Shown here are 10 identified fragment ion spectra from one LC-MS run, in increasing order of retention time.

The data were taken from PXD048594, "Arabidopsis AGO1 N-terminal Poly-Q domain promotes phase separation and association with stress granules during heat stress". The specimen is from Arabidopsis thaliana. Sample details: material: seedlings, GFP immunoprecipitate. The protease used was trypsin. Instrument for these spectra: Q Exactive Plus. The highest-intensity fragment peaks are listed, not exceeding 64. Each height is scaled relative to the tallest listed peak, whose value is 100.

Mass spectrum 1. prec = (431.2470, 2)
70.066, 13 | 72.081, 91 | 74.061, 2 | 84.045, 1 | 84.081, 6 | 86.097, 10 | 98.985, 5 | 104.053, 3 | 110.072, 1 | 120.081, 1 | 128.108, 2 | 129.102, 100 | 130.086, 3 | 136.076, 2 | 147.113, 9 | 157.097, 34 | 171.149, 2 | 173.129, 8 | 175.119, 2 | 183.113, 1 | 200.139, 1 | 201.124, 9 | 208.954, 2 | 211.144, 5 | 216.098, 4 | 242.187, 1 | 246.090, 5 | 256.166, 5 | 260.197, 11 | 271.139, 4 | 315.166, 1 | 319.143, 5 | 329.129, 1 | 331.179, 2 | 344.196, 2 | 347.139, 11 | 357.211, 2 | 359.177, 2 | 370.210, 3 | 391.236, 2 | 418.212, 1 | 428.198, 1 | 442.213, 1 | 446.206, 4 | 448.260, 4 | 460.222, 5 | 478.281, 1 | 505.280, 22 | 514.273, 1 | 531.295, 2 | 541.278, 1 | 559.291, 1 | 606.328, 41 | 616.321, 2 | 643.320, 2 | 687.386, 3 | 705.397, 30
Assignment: GVVTGGMIK
Conf.: confident
Modified residues: none; Chemical formula: C37H68N10O11S; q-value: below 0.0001; Observed mass: 860.479 Da
Marked peaks:
- imm V, 72.08
- imm T, 74.06
- imm K-NH3, 84.08
- imm L/I, 86.10
- imm M, 104.05
- a2, 129.10
- y1-NH3, 130.09
- y1, 147.11
- b2, 157.10
- internal-VT-CO, 173.13
- internal-VT-H2O, 183.11
- internal-VT, 201.12
- internal-TGG, 216.10
- y2-H2O, 242.19
- internal-GGM, 246.09
- b3, 256.17
- y2, 260.20
- internal-VTGG, 315.17
- y7-H2O^2+, 344.20
- internal-TGGM, 347.14
- b4, 357.21
- internal-GGMI, 359.18
- y3, 391.24
- y4, 448.26
- y5, 505.28
- y6, 606.33
- y7-H2O, 687.39
- y7, 705.40

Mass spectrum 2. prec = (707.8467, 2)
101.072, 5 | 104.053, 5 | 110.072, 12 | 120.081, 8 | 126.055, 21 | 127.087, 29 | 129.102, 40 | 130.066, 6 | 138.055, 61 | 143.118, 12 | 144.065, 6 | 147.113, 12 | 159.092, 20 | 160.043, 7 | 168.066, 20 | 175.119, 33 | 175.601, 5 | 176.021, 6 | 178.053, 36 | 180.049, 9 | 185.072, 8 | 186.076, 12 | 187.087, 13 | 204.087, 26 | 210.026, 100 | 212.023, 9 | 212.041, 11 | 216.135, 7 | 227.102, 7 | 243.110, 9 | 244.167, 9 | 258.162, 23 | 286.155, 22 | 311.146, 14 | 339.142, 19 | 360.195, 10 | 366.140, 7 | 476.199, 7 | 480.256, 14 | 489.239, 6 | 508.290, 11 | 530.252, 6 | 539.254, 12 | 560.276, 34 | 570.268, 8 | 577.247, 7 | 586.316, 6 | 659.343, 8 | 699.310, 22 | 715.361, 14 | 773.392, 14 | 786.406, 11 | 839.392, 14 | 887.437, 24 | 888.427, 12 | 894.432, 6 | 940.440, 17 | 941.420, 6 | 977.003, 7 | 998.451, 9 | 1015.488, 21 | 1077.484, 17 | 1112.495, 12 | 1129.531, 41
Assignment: VWNQNNVAENAR
Conf.: confident
Modified residues: none; Chemical formula: C59H91N21O20; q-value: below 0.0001; Observed mass: 1413.679 Da
Marked peaks:
- imm Q, 101.07
- imm W, 159.09
- y1, 175.12
- a2, 258.16
- b2, 286.16
- y3, 360.20
- y4, 489.24
- y5, 560.28
- y6, 659.34
- y7, 773.39
- y8, 887.44
- y9-NH3, 998.45
- y9, 1015.49
- y10-NH3, 1112.50
- y10, 1129.53

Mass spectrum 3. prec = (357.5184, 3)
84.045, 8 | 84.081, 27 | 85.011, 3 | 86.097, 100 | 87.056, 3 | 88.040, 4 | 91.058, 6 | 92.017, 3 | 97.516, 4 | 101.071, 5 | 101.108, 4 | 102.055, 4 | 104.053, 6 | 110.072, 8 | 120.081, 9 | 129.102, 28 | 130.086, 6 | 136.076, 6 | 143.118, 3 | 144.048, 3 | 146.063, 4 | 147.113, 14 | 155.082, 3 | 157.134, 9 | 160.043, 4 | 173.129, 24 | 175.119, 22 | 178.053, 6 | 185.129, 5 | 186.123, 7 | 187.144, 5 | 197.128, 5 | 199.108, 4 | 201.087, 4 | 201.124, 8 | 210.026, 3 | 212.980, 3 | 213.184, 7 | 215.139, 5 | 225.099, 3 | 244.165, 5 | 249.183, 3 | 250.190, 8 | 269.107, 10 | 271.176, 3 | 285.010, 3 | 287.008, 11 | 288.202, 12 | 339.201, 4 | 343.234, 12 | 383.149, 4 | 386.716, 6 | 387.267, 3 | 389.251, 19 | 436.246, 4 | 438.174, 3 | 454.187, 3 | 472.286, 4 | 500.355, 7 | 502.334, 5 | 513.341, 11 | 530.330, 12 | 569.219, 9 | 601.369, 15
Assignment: MHNADITLR
Conf.: confident
Modified residues: none; Chemical formula: C44H75N15O14S; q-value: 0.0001; Observed mass: 1069.533 Da
Marked peaks:
- imm L/I, 86.10
- imm N, 87.06
- imm D, 88.04
- imm M, 104.05
- imm H, 110.07
- y1, 175.12
- y3-H2O^2+, 186.12
- b2, 269.11
- y2-NH3, 271.18
- y2, 288.20
- b3, 383.15
- y3, 389.25
- internal-HNAD, 438.17
- b4, 454.19
- y4, 502.33
- b5, 569.22

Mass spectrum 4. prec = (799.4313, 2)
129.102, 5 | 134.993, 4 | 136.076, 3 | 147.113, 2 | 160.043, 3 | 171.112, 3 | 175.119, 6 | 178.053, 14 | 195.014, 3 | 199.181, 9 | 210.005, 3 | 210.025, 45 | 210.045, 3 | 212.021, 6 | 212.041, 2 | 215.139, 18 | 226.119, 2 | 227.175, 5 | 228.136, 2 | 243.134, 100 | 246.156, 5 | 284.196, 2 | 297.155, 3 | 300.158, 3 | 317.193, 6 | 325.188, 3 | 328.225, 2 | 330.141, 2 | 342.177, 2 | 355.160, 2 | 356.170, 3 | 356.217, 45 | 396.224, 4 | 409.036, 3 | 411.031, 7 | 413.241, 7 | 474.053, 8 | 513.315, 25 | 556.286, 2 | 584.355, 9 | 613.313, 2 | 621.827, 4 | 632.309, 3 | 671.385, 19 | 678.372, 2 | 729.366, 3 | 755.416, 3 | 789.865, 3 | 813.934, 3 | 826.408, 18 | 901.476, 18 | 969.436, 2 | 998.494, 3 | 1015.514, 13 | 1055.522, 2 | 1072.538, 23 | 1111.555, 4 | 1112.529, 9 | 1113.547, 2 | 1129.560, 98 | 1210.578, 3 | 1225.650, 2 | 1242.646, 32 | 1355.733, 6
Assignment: LEILGGNTESAPVAAR
Conf.: confident
Modified residues: none; Chemical formula: C68H116N20O24; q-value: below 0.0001; Observed mass: 1596.848 Da
Marked peaks:
- internal-LG, 171.11
- y1, 175.12
- internal-IL-CO, 199.18
- a2, 215.14
- internal-IL, 227.18
- internal-LGG, 228.14
- b2, 243.13
- y2, 246.16
- internal-ILG, 284.20
- y3, 317.19
- a3, 328.23
- internal-GGNT, 330.14
- internal-LGGN, 342.18
- b3, 356.22
- internal-EILG, 413.24
- y5, 513.32
- y6, 584.36
- y13-NH3^2+, 613.31
- y13^2+, 621.83
- y7, 671.39
- y14^2+, 678.37
- y9, 901.48
- y10-NH3, 998.49
- y10, 1015.51
- y11-NH3, 1055.52
- y11, 1072.54
- y12-H2O, 1111.56
- y12-NH3, 1112.53
- y12, 1129.56
- y13, 1242.65
- y14, 1355.73

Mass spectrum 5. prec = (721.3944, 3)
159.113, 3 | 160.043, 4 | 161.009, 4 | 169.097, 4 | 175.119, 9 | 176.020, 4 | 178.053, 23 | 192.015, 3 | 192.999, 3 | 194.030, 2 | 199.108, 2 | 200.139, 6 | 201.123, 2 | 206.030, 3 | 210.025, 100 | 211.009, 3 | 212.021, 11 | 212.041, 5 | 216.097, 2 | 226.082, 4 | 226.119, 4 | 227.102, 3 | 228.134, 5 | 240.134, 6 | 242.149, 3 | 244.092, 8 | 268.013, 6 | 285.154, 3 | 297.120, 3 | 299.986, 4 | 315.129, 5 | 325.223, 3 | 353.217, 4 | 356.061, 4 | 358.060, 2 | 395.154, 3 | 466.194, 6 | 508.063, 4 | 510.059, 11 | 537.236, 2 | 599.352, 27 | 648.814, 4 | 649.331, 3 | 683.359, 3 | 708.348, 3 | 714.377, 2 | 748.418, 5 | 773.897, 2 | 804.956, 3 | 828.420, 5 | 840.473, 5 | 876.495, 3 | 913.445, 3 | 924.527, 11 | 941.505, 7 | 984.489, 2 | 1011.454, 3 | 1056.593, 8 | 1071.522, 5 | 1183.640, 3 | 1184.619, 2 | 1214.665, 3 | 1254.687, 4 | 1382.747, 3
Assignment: QDAPAAILQANKLNDPEVVR
Conf.: probable
Modified residues: none; Chemical formula: C93H156N28O31; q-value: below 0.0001; Observed mass: 2161.161 Da
Marked peaks:
- y1, 175.12
- a2, 216.10
- b2-H2O, 226.08
- internal-APA, 240.13
- b2, 244.09
- b3-H2O, 297.12
- b3, 315.13
- internal-PAAI, 353.22
- b4-NH3, 395.15
- b5-NH3, 466.19
- b6-NH3, 537.24
- y5, 599.35
- b7-H2O, 649.33
- y12-NH3^2+, 683.36
- y6, 714.38
- y13^2+, 748.42
- b15-NH3^2+, 773.90
- y14^2+, 804.96
- y7, 828.42
- y15^2+, 840.47
- y17^2+, 924.53
- y8, 941.51
- y10, 1183.64
- y11, 1254.69
- y12, 1382.75

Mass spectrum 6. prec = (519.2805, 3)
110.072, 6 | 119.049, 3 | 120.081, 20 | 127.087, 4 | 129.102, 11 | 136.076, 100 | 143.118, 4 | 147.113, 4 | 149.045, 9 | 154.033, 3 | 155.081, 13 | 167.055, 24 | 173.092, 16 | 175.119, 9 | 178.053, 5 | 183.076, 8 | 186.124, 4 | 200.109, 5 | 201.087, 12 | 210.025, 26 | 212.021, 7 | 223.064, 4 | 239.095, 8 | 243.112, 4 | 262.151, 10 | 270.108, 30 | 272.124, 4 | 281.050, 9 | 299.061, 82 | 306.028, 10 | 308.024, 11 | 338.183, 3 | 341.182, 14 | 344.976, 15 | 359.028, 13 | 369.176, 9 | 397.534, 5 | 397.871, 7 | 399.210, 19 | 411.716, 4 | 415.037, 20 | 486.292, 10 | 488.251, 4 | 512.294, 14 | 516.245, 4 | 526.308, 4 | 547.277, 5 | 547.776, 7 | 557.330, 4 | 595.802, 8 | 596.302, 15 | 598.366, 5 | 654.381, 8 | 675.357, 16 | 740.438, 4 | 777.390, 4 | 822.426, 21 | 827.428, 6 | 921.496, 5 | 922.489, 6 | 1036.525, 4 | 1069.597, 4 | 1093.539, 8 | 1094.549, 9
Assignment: IC[Carbamidomethyl]NVESLTLTHLR
Conf.: probable
Modified residues: carbamidomethylation on C2; Chemical formula: C66H114N20O21S; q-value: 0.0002; Observed mass: 1554.820 Da
Marked peaks:
- imm H, 110.07
- y1, 175.12
- y4, 526.31
- y6, 740.44
- y9, 1069.60

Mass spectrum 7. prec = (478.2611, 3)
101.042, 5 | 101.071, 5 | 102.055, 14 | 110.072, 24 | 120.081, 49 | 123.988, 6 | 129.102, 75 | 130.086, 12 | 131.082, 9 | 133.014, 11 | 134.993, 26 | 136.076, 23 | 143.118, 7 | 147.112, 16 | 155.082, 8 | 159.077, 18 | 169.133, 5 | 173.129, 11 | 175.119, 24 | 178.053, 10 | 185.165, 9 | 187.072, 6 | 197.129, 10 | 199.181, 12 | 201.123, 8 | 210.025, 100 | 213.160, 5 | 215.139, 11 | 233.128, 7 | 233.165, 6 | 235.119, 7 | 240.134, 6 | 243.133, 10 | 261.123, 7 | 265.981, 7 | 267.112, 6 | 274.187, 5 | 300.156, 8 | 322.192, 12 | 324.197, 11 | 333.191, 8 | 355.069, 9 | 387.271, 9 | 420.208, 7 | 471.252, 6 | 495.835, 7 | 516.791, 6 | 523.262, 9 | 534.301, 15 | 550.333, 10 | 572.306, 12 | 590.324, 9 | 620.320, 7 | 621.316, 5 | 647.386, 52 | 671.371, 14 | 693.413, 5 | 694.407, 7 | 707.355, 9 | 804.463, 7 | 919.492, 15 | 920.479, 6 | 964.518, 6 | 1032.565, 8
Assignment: TGELIDTIEKWK
Conf.: probable
Modified residues: none; Chemical formula: C65H105N15O21; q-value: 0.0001; Observed mass: 1431.761 Da
Marked peaks:
- imm E, 102.06
- y1-H2O, 129.10
- y1-NH3, 130.09
- a2, 131.08
- y1, 147.11
- b2, 159.08
- y2, 333.19
- y8^2+, 516.79
- y4, 590.32
- y6, 804.46
- y7, 919.49
- y8, 1032.57
Apparently also in the isolation window: SLKQDVLPYLVR [z=3] - y1 175.12, b2 201.12, y2 274.19, y3 387.27, y4 550.33, b5 572.31, y5 647.39, b6 671.37

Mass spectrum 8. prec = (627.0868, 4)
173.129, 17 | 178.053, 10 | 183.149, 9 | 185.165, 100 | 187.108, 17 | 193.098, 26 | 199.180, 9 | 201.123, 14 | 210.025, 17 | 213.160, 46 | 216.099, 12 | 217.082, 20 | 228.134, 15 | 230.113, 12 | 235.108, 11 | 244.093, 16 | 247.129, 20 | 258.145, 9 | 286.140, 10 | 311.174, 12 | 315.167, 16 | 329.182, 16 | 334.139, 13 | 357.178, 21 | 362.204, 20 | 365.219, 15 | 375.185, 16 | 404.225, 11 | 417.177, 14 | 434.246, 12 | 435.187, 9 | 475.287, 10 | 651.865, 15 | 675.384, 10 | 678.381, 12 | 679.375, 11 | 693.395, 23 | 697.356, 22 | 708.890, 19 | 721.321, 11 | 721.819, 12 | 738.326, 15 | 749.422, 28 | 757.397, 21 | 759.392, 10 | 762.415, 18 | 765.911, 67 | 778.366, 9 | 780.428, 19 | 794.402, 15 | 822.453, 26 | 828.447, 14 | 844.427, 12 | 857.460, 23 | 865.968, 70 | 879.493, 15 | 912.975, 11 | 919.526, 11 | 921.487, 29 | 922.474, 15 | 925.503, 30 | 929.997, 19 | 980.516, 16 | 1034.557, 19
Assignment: LVADFTQSLNNAEEEKKLLSQK
Conf.: probable
Modified residues: none; Chemical formula: C109H181N29O38; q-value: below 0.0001; Observed mass: 2504.318 Da
Marked peaks:
- internal-SL-CO, 173.13
- a2, 185.17
- internal-SL, 201.12
- b2, 213.16
- internal-QS, 216.10
- internal-LN, 228.13
- internal-TQ, 230.11
- y2-NH3, 258.15
- internal-VAD, 286.14
- internal-QSL-H2O, 311.17
- internal-SLN, 315.17
- internal-QSL, 329.18
- internal-ADF, 334.14
- y3, 362.20
- internal-ADFT, 435.19
- y4, 475.29
- y11^2+, 651.87
- y12^2+, 708.89
- y13^2+, 765.91
- y14^2+, 822.45
- b8-H2O, 844.43
- y15-NH3^2+, 857.46
- y15^2+, 865.97
- y16-NH3^2+, 921.49
- y16^2+, 930.00
- y17^2+, 980.52

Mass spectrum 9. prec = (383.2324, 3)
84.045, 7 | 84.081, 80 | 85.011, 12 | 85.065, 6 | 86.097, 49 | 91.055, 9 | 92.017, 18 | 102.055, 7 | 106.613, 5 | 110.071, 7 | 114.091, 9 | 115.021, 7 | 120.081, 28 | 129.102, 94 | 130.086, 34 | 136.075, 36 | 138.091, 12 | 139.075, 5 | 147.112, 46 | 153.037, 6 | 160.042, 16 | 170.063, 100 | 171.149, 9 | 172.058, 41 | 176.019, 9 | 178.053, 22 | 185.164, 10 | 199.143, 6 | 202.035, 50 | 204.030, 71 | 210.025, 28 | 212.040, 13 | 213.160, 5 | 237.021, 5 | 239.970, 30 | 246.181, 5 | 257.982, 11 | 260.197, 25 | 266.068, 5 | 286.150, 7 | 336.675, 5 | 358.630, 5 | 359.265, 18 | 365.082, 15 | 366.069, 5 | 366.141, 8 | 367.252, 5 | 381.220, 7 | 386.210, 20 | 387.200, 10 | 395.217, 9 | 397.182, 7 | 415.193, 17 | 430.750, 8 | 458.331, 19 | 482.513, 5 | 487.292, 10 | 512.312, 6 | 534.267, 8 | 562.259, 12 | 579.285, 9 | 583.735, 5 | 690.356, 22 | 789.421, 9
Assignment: EREFKVVIK
Conf.: confident
Modified residues: none; Chemical formula: C53H90N14O14; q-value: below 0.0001; Observed mass: 1146.675 Da
Marked peaks:
- imm E-H2O, 84.05
- imm K-NH3, 84.08
- imm L/I, 86.10
- a1, 102.06
- imm F, 120.08
- y1-H2O, 129.10
- y1-NH3, 130.09
- y1, 147.11
- y2, 260.20
- b2, 286.15
- b5-H2O^2+, 336.68
- y3, 359.27
- y6^2+, 367.25
- b6-H2O^2+, 386.21
- a3, 387.20
- b6^2+, 395.22
- b3-H2O, 397.18
- b3, 415.19
- y4, 458.33
- a4, 534.27
- b4, 562.26
- b5, 690.36
- b6, 789.42

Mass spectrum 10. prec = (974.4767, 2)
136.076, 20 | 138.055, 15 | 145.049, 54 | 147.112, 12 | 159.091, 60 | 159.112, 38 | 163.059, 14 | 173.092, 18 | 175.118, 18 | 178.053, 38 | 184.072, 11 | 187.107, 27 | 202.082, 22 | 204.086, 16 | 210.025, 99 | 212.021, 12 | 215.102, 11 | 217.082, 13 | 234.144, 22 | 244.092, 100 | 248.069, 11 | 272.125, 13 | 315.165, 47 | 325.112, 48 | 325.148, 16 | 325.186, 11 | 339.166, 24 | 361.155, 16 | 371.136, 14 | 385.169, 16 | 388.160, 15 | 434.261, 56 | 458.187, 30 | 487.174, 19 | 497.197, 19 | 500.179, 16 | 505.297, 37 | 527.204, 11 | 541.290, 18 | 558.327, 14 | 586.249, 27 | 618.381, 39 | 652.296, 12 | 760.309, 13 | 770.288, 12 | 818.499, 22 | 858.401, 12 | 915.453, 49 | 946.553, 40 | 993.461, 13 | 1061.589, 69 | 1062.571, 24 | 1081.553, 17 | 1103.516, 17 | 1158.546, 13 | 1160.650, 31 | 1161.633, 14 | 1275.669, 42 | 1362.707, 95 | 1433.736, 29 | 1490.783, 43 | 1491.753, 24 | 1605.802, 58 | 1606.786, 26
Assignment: AGDVDGASDVDGASILASLSK
Conf.: confident
Modified residues: none; Chemical formula: C80H134N22O34; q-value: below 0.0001; Observed mass: 1946.939 Da
Marked peaks:
- y1, 147.11
- internal-DV-CO, 187.11
- internal-DV, 215.10
- y2, 234.14
- b3, 244.09
- internal-GDV, 272.13
- b4-H2O, 325.15
- y4, 434.26
- b5, 458.19
- b6-H2O, 497.20
- y5, 505.30
- b7, 586.25
- y6, 618.38
- b9-H2O, 770.29
- y8, 818.50
- y10, 946.55
- y11, 1061.59
- y12, 1160.65
- y13, 1275.67
- y14, 1362.71
- y15, 1433.74
- y16, 1490.78
- y17, 1605.80